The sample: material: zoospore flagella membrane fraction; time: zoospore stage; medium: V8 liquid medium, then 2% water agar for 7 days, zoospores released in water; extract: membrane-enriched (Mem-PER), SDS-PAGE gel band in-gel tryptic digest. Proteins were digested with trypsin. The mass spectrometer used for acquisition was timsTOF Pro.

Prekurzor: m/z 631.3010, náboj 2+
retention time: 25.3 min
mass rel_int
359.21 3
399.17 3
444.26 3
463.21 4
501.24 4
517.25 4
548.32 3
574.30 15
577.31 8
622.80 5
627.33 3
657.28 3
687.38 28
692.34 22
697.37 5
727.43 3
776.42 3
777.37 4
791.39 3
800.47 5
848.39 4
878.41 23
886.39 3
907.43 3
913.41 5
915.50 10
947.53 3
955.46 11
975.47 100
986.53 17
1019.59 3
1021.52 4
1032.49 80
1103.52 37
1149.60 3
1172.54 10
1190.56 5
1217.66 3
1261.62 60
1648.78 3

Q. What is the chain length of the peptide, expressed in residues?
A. Its length is 12 residues.

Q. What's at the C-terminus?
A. The residue is lysine (K).

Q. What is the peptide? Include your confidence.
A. ASAGPWDVEMAK
ID confidence: high

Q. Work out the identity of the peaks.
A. 975.47 is y8 | 1032.49 is y9 | 1103.52 is y10 | 878.41 is y7 | 692.34 is y6 | 1172.54 is y11-H2O | 577.31 is y5 | 913.41 is b9 | 1190.56 is y11 | 399.17 is internal PWD

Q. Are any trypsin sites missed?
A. None.

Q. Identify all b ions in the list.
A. b9.